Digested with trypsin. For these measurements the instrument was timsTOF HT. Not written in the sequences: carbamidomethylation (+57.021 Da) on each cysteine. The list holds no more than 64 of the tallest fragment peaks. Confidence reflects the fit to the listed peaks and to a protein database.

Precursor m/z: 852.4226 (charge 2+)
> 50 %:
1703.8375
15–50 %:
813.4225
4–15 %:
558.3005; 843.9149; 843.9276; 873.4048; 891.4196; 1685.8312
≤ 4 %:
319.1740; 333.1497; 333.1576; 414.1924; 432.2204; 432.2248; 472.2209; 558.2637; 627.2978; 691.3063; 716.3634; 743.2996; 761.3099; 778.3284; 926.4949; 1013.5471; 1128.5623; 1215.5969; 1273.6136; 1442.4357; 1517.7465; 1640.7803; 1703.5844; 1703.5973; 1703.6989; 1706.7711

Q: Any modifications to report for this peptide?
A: No, there is none to report.

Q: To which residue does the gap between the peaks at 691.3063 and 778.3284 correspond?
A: The two peaks differ by 87.0221; this matches serine (S), residue mass 87.0320.

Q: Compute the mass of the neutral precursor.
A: It is 1702.831 Da, since (m/z − 1.00728) × 2 gives that value.

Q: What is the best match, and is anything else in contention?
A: QGFVGSDSLPGTPAAGSR - 99%

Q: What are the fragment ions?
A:
- 319.1740: y(3)
- 333.1576: b(3)
- 432.2248: b(4)
- 472.2209: b(5)-NH3
- 558.2637: b(6)-H2O
- 558.3005: y(6)
- 691.3063: b(7)
- 716.3634: y(8)
- 761.3099: b(8)-NH3
- 778.3284: b(8)
- 813.4225: y(9)
- 843.9149: parent-NH3++
- 873.4048: b(9)-H2O
- 891.4196: b(9)
- 926.4949: y(10)
- 1013.5471: y(11)
- 1128.5623: y(12)
- 1215.5969: y(13)
- 1703.8375: parent

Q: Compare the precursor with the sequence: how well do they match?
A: The theoretical value, m/z 852.4210, yields a relative error of +1.9 ppm.

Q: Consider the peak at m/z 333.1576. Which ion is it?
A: Ion: b(3). m/z: 333.1576. Corresponds to the first 3 residues (QGF), charge 1+.

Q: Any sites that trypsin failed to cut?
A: None present.

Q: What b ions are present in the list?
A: b3, b4, b7, b8 and b9.